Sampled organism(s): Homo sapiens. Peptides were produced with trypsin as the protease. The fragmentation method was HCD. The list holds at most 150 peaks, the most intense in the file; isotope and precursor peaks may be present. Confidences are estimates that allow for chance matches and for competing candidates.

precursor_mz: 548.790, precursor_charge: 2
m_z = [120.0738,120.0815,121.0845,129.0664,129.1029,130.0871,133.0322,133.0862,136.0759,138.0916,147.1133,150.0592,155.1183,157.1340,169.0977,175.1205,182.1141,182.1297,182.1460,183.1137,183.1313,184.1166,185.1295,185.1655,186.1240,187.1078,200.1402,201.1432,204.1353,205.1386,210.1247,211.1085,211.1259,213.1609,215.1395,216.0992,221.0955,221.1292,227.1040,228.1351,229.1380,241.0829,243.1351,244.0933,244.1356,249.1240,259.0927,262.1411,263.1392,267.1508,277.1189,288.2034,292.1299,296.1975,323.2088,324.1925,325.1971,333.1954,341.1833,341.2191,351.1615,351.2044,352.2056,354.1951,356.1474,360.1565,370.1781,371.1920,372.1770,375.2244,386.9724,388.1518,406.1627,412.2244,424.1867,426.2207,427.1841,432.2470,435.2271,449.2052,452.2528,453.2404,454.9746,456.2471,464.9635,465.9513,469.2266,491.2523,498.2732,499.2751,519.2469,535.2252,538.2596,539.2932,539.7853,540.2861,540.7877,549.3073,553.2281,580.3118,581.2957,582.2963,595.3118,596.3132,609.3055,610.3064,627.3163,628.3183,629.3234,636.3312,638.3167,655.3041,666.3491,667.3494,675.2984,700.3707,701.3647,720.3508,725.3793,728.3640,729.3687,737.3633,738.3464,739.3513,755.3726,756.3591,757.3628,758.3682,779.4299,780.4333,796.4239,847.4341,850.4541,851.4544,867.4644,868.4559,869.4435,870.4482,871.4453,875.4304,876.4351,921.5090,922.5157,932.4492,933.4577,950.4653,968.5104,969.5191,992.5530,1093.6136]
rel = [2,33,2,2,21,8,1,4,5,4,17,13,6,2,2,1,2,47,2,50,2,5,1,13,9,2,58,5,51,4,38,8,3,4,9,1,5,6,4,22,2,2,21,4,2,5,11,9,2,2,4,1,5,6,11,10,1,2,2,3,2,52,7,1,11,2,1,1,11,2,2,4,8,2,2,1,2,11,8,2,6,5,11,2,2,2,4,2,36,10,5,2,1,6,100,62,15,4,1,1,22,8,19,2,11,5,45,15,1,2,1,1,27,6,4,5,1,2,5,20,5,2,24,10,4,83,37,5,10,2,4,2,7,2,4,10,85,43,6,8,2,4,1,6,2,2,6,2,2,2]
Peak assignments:
120.0815 imm F
121.0845 imm F M+1
129.1029 y(1)-H2O
130.0871 y(1)-NH3
147.1133 y(1)
185.1655 internal-VI-CO
186.1240 y(2)-H2O
187.1078 y(2)-NH3
200.1402 a(2)
201.1432 a(2) M+1
204.1353 y(2)
205.1386 y(2) M+1
210.1247 b(2)-H2O
211.1085 b(2)-NH3
211.1259 b(2)-H2O M+1
213.1609 internal-VI
215.1395 internal-IQ(deam)-CO
228.1351 b(2)
229.1380 b(2) M+1
241.0829 internal-Q(deam)E-H2O
243.1351 internal-IQ(deam)
244.1356 internal-IQ(deam) M+1
249.1240 internal-EF-CO
259.0927 internal-Q(deam)E
277.1189 internal-EF
323.2088 b(3)-H2O
324.1925 b(3)-NH3
325.1971 b(3)-NH3 M+1
333.1954 y(3)-H2O
341.2191 b(3)
351.2044 y(3)
352.2056 y(3) M+1
372.1770 internal-IQ(deam)E
388.1518 internal-Q(deam)EF-H2O
406.1627 internal-Q(deam)EF
424.1867 internal-EFF
426.2207 y(7)-H2O++
435.2271 y(7)++
452.2528 b(4)-H2O
453.2404 b(4)-NH3
498.2732 y(4)
499.2751 y(4) M+1
519.2469 internal-IQ(deam)EF
539.7853 parent-H2O++
540.2861 parent-H2O++ M+1
540.7877 parent-H2O++ M+2
553.2281 internal-Q(deam)EFF
581.2957 b(5)-H2O
582.2963 b(5)-H2O M+1
609.3055 y(5)-H2O
610.3064 y(5)-H2O M+1
627.3163 y(5)
628.3183 y(5) M+1
629.3234 y(5) M+2
728.3640 b(6)-H2O
729.3687 b(6)-H2O M+1
738.3464 y(6)-H2O
739.3513 y(6)-H2O M+1
756.3591 y(6)
757.3628 y(6) M+1
758.3682 y(6) M+2
869.4435 y(7)
870.4482 y(7) M+1
871.4453 y(7) M+2
875.4304 b(7)-H2O
876.4351 b(7)-H2O M+1
932.4492 b(8)-H2O
933.4577 b(8)-H2O M+1
950.4653 b(8)
968.5104 y(8)
969.5191 y(8) M+1
Best hit: QVIQ(deam)EFFGK, probability 0.99
Modified residues: deamidation on Q4
Chemical formula: C52H77N11O15
Calculated monoisotopic mass: 1095.5601 Da
Share of listed intensity explained: 74%
Cleavages seen: 8 of 8
Organism: Homo sapiens
Neutral mass: 1095.565 Da